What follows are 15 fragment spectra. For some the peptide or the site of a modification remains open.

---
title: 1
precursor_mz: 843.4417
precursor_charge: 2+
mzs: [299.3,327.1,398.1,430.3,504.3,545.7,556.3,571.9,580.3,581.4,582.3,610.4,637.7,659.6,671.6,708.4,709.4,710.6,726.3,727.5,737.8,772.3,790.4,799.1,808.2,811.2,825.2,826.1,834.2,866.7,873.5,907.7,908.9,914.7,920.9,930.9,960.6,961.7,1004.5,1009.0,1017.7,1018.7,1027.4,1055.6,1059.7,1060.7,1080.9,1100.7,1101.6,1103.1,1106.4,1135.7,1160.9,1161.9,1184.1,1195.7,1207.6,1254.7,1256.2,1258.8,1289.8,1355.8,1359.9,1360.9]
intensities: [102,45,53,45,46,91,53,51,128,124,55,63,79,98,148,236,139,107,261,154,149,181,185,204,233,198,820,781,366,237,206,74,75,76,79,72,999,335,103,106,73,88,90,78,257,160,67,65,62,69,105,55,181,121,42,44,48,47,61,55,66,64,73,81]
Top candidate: YYAQTVSTLNDVLAK [firm]
Mods: none; Chemical formula: C76H120N18O25; Matched intensity: 44%; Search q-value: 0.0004
Assignments:
mz,ion
430.3,y4
659.6,y6
772.3,y7
873.5,y8
960.6,y9
1059.7,y10
1160.9,y11
1359.9,y13
327.1,b2
398.1,b3
726.3,b6
1027.4,b9
1355.8,b12
671.6,y13-H2O^2
610.4,b5-NH3
708.4,b6-H2O
299.3,a2
834.2,precursor-H2O^2
727.5,b6 M+1
961.7,y9 M+1
1060.7,y10 M+1
1161.9,y11 M+1

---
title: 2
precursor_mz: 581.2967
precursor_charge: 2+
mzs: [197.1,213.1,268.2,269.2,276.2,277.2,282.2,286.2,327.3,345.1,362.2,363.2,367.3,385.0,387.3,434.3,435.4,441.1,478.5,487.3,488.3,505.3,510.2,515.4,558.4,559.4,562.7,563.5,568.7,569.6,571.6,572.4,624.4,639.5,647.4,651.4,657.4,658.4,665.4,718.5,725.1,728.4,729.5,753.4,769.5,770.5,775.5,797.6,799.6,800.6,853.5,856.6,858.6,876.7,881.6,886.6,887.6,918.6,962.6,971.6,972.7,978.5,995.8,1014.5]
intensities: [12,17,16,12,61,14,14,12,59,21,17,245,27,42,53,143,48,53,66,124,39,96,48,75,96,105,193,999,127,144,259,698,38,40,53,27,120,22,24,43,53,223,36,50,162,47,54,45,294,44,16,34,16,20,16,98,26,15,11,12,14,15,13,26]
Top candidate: (ac)-ATATGAAAAASTR [firm]
Mods: acetylation on the N-terminus; Chemical formula: C46H80N16O19; Matched intensity: 50%; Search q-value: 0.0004; Source protein: Uncharacterized protein (D5086_006482, A0ACC4CKT5); Position in protein: 2-14
Assignments:
mz,ion
276.2,y2
363.2,y3
434.3,y4
505.3,y5
647.4,y7
718.5,y8
775.5,y9
387.3,b4
515.4,b6
657.4,b8
728.4,b9
799.6,b10
886.6,b11
559.4,y6-NH3
639.5,b8-H2O
487.3,a6 or y5-H2O
558.4,y6-H2O or a7
572.4,precursor-H2O^2
435.4,y4 M+1
658.4,b8 M+1
729.5,b9 M+1
800.6,b10 M+1
887.6,b11 M+1

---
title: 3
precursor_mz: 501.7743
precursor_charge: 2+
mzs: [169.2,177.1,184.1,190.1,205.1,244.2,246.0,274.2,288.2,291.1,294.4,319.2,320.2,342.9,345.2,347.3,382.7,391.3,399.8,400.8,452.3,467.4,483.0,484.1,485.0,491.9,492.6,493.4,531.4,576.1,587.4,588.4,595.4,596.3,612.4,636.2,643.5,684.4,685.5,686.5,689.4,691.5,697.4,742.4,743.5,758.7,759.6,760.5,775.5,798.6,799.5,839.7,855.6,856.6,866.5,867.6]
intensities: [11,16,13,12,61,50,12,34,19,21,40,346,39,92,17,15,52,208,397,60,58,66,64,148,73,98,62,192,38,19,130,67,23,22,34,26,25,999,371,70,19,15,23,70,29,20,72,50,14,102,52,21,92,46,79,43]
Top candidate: FGNPPVFPK [firm]
Mods: none; Chemical formula: C50H71N11O11; Matched intensity: 67%; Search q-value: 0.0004
Assignments:
mz,ion
244.2,y2
391.3,y3
587.4,y5
294.4,y5^2
684.4,y6
342.9,y6^2
798.6,y7
399.8,y7^2
855.6,y8
205.1,b2
319.2,b3
612.4,b6
759.6,b7
595.4,b6-NH3
742.4,b7-NH3
291.1,a3
588.4,y5 M+1
685.5,y6 M+1
743.5,b7-NH3 M+1
799.5,y7 M+1

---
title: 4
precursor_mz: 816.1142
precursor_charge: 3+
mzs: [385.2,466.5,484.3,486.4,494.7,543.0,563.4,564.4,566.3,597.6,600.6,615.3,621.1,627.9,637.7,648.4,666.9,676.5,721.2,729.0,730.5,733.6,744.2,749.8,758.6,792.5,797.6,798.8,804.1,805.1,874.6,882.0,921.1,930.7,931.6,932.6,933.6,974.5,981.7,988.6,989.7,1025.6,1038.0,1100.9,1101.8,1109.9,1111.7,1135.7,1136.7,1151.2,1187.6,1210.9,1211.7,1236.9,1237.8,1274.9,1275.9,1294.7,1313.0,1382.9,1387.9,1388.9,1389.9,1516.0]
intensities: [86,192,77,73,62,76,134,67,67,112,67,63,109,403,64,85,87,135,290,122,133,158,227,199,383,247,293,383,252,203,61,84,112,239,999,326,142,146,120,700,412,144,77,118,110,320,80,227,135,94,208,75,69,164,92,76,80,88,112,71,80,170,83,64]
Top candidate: VETGVIKPGMVVTFGPTGLSTEVK [tentative]; or VETGVLKPGMVVTFGPTGLSTEVK [tentative]
Mass alone cannot separate the I and L versions.
Assignments for the first candidate:
mz,ion
563.4,y5
676.5,y6
733.6,y7
931.6,y9
466.5,y9^2
988.6,y10
1135.7,y11
1236.9,y12
1109.9,y22^2
486.4,b5
1111.7,b11
1210.9,b12
1516.0,b15
758.6,b15^2
721.2,b14-H2O^2
1100.9,y22-H2O^2 or b22^2
564.4,y5 M+1
932.6,y9 M+1
989.7,y10 M+1
1136.7,y11 M+1
1211.7,b12 M+1
1237.8,y12 M+1

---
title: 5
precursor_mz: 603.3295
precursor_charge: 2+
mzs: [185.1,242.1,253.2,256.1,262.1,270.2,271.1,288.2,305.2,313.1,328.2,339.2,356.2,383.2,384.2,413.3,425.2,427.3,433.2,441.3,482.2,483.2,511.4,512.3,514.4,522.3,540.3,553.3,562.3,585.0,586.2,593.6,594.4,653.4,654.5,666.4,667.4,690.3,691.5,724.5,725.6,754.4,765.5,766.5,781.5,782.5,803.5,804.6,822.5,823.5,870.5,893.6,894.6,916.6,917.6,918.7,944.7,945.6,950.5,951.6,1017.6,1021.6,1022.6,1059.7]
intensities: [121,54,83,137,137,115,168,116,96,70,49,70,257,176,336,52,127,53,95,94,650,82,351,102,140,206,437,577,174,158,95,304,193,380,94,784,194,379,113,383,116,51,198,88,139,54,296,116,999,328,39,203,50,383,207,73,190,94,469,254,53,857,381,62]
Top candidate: AIAGAGVLAGYDK [firm]
Mods: none; Chemical formula: C54H88N14O17; Matched intensity: 73%; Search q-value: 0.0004
Assignments:
mz,ion
262.1,y2
425.2,y3
482.2,y4
553.3,y5
666.4,y6
765.5,y7
383.2,y7^2
822.5,y8
893.6,y9
950.5,y10
1021.6,y11
511.4,y11^2
185.1,b2
256.1,b3
313.1,b4
384.2,b5
441.3,b6
540.3,b7
653.4,b8
724.5,b9
781.5,b10
944.7,b11
1059.7,b12
522.3,b7-H2O
356.2,a5
413.3,a6
483.2,y4 M+1
654.5,b8 M+1
667.4,y6 M+1
725.6,b9 M+1
766.5,y7 M+1
782.5,b10 M+1
823.5,y8 M+1
894.6,y9 M+1
945.6,b11 M+1
951.6,y10 M+1
1022.6,y11 M+1

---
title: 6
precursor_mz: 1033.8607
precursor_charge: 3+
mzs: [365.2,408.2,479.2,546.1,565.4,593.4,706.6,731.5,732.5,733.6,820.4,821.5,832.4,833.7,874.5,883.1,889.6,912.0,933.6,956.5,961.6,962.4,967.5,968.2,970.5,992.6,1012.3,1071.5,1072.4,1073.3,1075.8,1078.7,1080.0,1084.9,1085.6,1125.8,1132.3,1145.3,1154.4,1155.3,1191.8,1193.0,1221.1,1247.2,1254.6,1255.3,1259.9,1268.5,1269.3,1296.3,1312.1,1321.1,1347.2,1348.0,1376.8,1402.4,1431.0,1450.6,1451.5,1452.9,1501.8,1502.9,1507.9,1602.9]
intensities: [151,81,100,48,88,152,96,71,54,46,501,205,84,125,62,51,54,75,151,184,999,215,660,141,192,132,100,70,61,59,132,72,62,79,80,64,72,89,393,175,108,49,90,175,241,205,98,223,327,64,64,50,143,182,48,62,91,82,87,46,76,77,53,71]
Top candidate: TVPPAVPGIVFLSGGQSEEEATLNLNAM(ox)NK [good]
Mods: oxidation on M28; Chemical formula: C135H219N35O46S; Matched intensity: 29%; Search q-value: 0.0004
Assignments:
mz,ion
408.2,y3
479.2,y4
593.4,y5
706.6,y6
820.4,y7
883.1,y16^2
1268.5,y24^2
1450.6,y28^2
565.4,b6
832.4,b9
1078.7,b11
1191.8,b12
1254.6,b25^2
1347.2,b27^2
1125.8,y21-H2O^2
1502.9,b16-H2O
933.6,y8 or b19^2
821.5,y7 M+1
1193.0,b12 M+1

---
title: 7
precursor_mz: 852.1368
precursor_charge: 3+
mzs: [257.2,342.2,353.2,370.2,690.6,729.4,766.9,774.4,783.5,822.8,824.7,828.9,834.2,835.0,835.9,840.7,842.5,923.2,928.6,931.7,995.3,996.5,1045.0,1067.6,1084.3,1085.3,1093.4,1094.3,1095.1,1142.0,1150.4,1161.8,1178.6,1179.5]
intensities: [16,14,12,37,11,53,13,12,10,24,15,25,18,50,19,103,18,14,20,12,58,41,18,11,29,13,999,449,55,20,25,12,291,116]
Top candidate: AQGLPVGSSLVEEDKLGLATSLLEK [good]
Mods: none; Chemical formula: C112H192N28O39; Matched intensity: 59%; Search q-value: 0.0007
Assignments:
mz,ion
995.3,y19^2
1093.4,y21^2
729.4,y21^3
1178.6,y23^2
370.2,b4
840.7,b17^2

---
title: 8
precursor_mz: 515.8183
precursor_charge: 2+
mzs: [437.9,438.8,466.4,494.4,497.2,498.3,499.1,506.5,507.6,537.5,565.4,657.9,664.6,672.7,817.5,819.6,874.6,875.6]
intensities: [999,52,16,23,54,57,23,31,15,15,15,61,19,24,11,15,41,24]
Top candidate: GVPLVAFSLK [good]
Mods: none; Chemical formula: C50H83N11O12; Matched intensity: 74%; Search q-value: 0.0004
Assignments:
mz,ion
494.4,y4
874.6,y8
437.9,y8^2
466.4,b5
875.6,y8 M+1

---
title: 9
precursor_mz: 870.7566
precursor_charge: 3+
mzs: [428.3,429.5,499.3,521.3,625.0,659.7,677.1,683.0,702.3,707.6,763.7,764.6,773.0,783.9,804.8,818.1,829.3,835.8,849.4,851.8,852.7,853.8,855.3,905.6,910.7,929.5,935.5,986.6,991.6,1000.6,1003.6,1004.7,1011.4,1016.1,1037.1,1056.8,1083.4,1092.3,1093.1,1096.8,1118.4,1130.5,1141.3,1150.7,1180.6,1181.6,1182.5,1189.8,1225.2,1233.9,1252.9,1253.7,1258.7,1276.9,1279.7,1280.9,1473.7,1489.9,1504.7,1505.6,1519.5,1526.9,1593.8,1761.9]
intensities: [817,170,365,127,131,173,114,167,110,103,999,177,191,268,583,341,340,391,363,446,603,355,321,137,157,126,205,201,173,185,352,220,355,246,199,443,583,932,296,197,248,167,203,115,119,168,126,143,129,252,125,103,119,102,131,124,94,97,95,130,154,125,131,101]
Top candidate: SYTPDLNIVSNASC(cam)TTNC(cam)LAPLAK [good]
Mods: carbamidomethylation on C14 and carbamidomethylation on C18; Chemical formula: C110H180N30O39S2; Matched intensity: 29%; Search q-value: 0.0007
Assignments:
mz,ion
428.3,y4
499.3,y5
625.0,y11^2
804.8,y15^2
910.7,y17^2
1130.5,y21^2
1180.6,y22^2
1003.6,b9
1056.8,b19^2
1092.3,b20^2
1504.7,b14-H2O
429.5,y4 M+1
1004.7,b9 M+1

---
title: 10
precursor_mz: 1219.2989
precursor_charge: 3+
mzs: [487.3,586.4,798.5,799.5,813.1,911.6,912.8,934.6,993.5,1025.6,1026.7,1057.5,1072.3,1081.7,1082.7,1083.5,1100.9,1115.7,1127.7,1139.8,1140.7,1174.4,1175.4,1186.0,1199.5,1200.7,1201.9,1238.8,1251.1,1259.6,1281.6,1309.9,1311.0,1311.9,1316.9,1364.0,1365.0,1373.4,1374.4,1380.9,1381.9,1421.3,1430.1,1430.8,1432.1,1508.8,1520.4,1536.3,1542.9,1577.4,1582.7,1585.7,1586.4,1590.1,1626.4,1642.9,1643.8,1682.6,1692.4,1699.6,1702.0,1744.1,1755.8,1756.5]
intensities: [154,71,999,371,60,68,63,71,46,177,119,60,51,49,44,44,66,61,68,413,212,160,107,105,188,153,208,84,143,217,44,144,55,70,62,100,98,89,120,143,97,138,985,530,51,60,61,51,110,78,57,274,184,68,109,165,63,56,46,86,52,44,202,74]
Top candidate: DDGLSHIATEVFSGLVTYQEIAAVNNIPDVNLIK [good]
Mods: none; Chemical formula: C163H259N41O54; Matched intensity: 59%; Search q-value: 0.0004
Assignments:
mz,ion
487.3,y4
586.4,y5
798.5,y7
911.6,y8
1025.6,y9
1139.8,y10
1238.8,y11
1309.9,y12
1380.9,y13
1186.0,y22^2
1542.9,b15
1174.4,b22^2
1373.4,b26^2
1430.1,b27^2
1585.7,b30^2
1755.8,b33^2
1200.7,b23-H2O^2
1259.6,b24^2 or y23^2
799.5,y7 M+1
1026.7,y9 M+1
1140.7,y10 M+1
1311.0,y12 M+1
1381.9,y13 M+1

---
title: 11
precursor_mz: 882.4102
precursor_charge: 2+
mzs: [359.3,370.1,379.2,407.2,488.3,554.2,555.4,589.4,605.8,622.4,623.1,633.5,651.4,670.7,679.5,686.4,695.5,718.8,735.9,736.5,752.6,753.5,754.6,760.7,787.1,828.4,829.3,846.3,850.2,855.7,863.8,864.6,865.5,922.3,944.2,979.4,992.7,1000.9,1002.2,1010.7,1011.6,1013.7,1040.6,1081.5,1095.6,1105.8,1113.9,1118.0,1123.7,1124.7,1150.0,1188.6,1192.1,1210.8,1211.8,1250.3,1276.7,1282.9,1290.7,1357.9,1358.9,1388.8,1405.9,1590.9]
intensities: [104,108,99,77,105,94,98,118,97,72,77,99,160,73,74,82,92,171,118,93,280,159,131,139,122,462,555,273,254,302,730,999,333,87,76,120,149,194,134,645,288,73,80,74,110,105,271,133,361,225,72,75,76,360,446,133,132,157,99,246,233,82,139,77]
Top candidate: DGSFFSLEETYEALR [firm]
Mods: none; Chemical formula: C79H114N18O28; Matched intensity: 36%; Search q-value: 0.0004
Assignments:
mz,ion
359.3,y3
488.3,y4
651.4,y5
752.6,y6
1010.7,y8
1123.7,y9
1210.8,y10
1357.9,y11
679.5,y11^2
407.2,b4
554.2,b5
1276.7,b11
1405.9,b12
633.5,y5-H2O
992.7,y8-H2O
1105.8,y9-H2O
670.7,y11-H2O^2
736.5,b7-H2O
1095.6,b10-H2O
379.2,a4
753.5,y6 M+1
1011.6,y8 M+1
1124.7,y9 M+1
1358.9,y11 M+1

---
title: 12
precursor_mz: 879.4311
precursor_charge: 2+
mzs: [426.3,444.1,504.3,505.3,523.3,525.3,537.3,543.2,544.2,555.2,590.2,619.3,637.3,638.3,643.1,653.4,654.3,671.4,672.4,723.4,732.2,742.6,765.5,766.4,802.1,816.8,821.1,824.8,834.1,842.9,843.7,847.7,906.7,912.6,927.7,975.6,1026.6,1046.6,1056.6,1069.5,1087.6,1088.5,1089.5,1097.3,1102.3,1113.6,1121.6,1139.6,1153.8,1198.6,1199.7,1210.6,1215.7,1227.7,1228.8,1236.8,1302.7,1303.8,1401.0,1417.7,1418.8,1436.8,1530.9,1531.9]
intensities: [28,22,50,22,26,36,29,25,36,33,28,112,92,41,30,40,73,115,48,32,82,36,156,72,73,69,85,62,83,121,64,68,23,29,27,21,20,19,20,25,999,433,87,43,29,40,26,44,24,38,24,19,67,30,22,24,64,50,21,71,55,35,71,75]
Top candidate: VQLDSQPEEIDSLER [firm]
Mods: none; Chemical formula: C73H120N20O30; Matched intensity: 63%; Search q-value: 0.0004
Assignments:
mz,ion
504.3,y4
619.3,y5
732.2,y6
1087.6,y9
1215.7,y10
1302.7,y11
1417.7,y12
1530.9,y13
543.2,b5
671.4,b6
1026.6,b9
1139.6,b10
1069.5,y9-H2O
1198.6,y10-NH3
821.1,y14-H2O^2
525.3,b5-H2O
653.4,b6-H2O
654.3,b6-NH3
1121.6,b10-H2O
1236.8,b11-H2O
1436.8,b13-H2O
505.3,y4 M+1
672.4,b6 M+1
1088.5,y9 M+1
1199.7,y10-NH3 M+1
1303.8,y11 M+1
1418.8,y12 M+1
1531.9,y13 M+1

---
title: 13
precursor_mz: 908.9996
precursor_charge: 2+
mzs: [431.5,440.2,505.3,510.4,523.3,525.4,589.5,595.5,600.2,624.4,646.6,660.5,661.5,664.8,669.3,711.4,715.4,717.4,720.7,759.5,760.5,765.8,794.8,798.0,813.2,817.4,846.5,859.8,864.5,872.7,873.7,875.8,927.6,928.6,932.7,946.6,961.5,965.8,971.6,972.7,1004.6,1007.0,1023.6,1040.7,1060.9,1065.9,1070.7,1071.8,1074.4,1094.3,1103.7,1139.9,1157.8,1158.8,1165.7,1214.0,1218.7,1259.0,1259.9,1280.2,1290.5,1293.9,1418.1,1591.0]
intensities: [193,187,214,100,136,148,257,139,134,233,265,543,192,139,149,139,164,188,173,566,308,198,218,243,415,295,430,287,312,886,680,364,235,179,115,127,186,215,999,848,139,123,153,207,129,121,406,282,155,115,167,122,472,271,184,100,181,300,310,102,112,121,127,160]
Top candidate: EVGDGTTSVVIVASELLK [firm]
Mods: none; Chemical formula: C79H137N19O29; Matched intensity: 41%; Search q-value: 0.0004
Assignments:
mz,ion
589.5,y5
759.5,y7
872.7,y8
971.6,y9
1070.7,y10
1157.8,y11
1259.0,y12
846.5,b9
440.2,b5-H2O
927.6,b10-H2O
1040.7,b11-H2O
660.5,y6 or b7
1139.9,y11-H2O or b12-H2O
760.5,y7 M+1
928.6,b10-H2O M+1
1071.8,y10 M+1
1158.8,y11 M+1

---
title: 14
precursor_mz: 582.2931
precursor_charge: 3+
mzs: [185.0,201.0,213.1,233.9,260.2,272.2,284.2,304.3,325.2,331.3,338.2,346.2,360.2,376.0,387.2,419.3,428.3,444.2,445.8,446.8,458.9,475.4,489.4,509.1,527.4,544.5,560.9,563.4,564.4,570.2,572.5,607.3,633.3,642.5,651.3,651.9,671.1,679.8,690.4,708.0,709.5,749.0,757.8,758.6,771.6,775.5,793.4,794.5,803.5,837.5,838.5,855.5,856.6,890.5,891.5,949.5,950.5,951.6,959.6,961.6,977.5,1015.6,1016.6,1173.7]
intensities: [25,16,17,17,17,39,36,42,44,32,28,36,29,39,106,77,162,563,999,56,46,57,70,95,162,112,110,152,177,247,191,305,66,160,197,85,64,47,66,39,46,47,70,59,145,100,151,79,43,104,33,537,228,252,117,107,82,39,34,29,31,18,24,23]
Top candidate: TTKPVPSGSPWYGPDR [firm]
Mods: none; Chemical formula: C79H117N21O24; Matched intensity: 68%; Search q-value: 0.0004
Assignments:
mz,ion
387.2,y3
444.2,y4
607.3,y5
793.4,y6
890.5,y7
445.8,y7^2
977.5,y8
489.4,y8^2
708.0,y13^2
331.3,b3
527.4,b5
855.5,b9
570.2,b11^2
651.3,b12^2
679.8,b13^2
272.2,y2-H2O
775.5,y6-H2O
837.5,b9-H2O
419.3,b9-H2O^2
560.9,b11-H2O^2
642.5,b12-H2O^2
428.3,b4 or b9^2
794.5,y6 M+1
856.6,b9 M+1
891.5,y7 M+1

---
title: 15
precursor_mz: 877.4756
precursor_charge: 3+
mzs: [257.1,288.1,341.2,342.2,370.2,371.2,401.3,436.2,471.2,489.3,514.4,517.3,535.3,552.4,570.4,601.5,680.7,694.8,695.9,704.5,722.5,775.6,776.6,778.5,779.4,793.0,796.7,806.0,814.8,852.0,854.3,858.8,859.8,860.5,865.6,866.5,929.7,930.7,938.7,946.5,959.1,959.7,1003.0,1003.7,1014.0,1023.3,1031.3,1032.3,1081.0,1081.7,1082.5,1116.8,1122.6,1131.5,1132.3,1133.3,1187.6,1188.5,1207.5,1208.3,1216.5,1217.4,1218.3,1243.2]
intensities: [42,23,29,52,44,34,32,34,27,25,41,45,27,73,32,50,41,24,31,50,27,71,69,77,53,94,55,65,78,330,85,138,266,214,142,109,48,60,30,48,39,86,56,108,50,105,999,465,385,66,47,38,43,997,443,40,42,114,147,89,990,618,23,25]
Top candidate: AQGLTVGSSLVEEDKLDLATTLLEK [firm]
Mods: none; Chemical formula: C114H196N28O42; Matched intensity: 49%; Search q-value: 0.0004; Source protein: Uncharacterized protein (D5086_016122, A0ACC4BTT6); Position in protein: 308-332
Assignments:
mz,ion
704.5,y6
775.6,y7
1003.7,y9
1116.8,y10
680.7,y12^2
858.8,y15^2
959.1,y17^2
1031.3,y19^2
1081.0,y20^2
1131.5,y21^2
1187.6,y22^2
1216.5,y23^2
854.3,y24^3
257.1,b3
370.2,b4
471.2,b5
570.4,b6
552.4,b6-H2O
1207.5,y23-H2O^2 or y23-NH3^2

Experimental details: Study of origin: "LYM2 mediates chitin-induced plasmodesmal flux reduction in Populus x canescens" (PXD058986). The biological source of the sample is Populus tremula x Populus alba. The study asks whether poplar LYM2 paralogs and PcLYM2-2 splice variants are made as proteins and bind chitin. Leaf protein extracts of soil-grown grey poplar were enriched on chitin magnetic beads, and the pull-downs were separated by SDS-PAGE, digested in-gel and analysed by LC-MS/MS; there is no control group. Cleavage enzyme: trypsin. Which instrument? LTQ Orbitrap Velos. Fragment tolerance: 0.5 m/z.